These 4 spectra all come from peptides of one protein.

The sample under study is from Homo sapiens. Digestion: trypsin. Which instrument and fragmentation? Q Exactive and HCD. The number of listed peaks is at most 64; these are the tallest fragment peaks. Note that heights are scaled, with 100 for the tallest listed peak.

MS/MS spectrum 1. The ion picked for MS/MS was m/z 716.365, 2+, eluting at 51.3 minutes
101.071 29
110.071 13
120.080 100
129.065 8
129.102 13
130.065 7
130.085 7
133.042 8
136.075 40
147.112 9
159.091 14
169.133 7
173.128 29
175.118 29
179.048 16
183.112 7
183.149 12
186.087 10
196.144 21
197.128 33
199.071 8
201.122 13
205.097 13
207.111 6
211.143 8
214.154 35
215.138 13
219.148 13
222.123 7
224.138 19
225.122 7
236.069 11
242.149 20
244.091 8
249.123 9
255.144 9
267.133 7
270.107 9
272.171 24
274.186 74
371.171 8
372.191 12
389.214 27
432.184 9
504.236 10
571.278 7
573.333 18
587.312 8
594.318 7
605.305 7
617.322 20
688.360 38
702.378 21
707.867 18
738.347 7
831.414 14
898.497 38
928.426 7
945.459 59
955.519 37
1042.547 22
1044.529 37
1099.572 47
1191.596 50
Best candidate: FGQGSGPIALDDVR
Assignment confidence: 99%
Fragment matches: 120.080 imm(F), 274.186 y_2, 1099.572 y_11, 688.360 y_6, 898.497 y_8, 955.519 y_9, 175.118 y_1, 101.071 imm(Q), 389.214 y_3, 1042.547 y_10, 617.322 y_5, 205.097 b_2, 372.191 y_3-NH3, 504.236 y_4, 605.305 y_12-H2O++

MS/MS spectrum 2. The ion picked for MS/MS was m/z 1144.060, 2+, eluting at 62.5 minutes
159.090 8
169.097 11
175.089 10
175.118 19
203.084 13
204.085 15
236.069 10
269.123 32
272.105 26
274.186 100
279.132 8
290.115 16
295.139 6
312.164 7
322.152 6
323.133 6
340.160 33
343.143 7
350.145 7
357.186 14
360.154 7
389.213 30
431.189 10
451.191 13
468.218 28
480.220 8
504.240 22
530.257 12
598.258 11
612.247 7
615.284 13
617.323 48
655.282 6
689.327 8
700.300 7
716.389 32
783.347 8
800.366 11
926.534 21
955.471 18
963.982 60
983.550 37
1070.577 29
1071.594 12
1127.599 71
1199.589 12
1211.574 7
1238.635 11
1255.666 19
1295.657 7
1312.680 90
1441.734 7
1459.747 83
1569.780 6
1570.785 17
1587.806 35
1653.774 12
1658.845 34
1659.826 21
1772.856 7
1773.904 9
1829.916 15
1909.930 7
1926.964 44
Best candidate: AMSAPGNAQFGQGSGPIVLDDVR
Assignment confidence: 99%
Fragment matches: 274.186 y_2, 1312.680 y_13, 1459.747 y_14, 1127.599 y_11, 963.982 y_19++, 617.323 y_5, 1926.964 y_19, 983.550 y_9, 1587.806 y_15, 1658.845 y_16, 340.160 int. APGN, 716.389 y_6, 269.123 int. PGN, 389.213 y_3, 1070.577 y_10, 468.218 int. PGNAQ, 272.105 b_3-H2O, 504.240 y_4, 926.534 y_8, 175.118 y_1, 1255.666 y_12, 955.471 y_19-NH3++, 1570.785 y_15-NH3, 290.115 b_3, 1829.916 y_18, 615.284 int. PGNAQF, 203.084 b_2, 1653.774 b_18-NH3, 1238.635 y_12-NH3, 169.097 int. AP, 175.089 a_2, 612.247 b_7-NH3, 1441.734 y_14-H2O, 700.300 b_8, 1295.657 y_13-NH3, 343.143 b_4-H2O, 1909.930 y_19-NH3

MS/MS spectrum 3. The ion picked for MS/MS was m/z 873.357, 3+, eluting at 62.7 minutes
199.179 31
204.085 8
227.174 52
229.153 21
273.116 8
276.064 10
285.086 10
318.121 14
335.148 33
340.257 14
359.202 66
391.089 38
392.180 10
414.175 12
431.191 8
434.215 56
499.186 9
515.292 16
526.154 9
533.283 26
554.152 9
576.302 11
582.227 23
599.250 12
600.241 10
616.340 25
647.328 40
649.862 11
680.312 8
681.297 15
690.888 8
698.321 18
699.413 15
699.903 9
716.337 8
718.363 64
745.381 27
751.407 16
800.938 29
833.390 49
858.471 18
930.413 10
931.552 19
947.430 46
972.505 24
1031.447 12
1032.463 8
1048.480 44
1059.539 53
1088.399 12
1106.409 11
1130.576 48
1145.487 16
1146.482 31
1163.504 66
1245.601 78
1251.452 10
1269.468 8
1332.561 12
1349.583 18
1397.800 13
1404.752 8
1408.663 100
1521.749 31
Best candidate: QGSWGTVC(+57.02)DDYWDTNDANVVC(+57.02)R
Assignment confidence: 99%
Fragment matches: 1163.504 y_10, 718.363 y_6, 434.215 y_3, 833.390 y_7, 947.430 y_8, 1048.480 y_9, 647.328 y_5, 391.089 int. C(+57.02)DD, 335.148 y_2, 1146.482 y_10-NH3, 533.283 y_4, 1349.583 y_11, 698.321 b_7-H2O, 1145.487 y_10-H2O, 318.121 y_2-NH3, 1332.561 y_11-NH3, 1031.447 y_9-NH3, 599.250 b_6-H2O, 1088.399 b_10-H2O, 1106.409 b_10, 930.413 y_8-NH3, 276.064 int. C(+57.02)D, 600.241 b_6-NH3, 554.152 int. C(+57.02)DDY, 499.186 b_5-NH3, 716.337 b_7, 1269.468 b_11, 273.116 b_3

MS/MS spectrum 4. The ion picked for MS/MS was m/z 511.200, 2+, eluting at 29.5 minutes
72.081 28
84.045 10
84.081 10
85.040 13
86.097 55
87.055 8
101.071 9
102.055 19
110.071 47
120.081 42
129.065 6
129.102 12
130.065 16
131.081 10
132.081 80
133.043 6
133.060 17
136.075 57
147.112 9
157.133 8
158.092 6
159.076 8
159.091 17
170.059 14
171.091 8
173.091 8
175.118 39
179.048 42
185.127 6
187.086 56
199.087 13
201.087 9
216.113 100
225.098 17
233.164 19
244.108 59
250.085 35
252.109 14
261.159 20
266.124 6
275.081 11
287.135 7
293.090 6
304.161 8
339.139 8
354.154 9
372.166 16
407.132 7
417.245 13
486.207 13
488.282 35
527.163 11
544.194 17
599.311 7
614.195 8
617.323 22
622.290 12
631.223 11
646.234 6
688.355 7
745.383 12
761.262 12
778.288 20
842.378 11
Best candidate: GWFSHNC(+57.02)N
Assignment confidence: 99%
Fragment matches: 216.113 a_2, 244.108 b_2, 110.071 imm(H), 120.081 imm(F), 778.288 y_6, 133.060 y_1, 159.091 imm(W), 544.194 y_4, 372.166 int. FSH, 486.207 int. FSHN, 761.262 y_6-NH3, 527.163 y_4-NH3, 631.223 y_5, 275.081 y_2-H2O, 354.154 int. FSH-H2O, 339.139 int. SHN, 614.195 y_5-NH3, 87.055 imm(N), 407.132 y_3, 293.090 y_2, 133.043 imm(C(cam))

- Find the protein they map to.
  Scavenger receptor cysteine-rich domain-containing protein DMBT1 (DMBT1, Q9UGM3).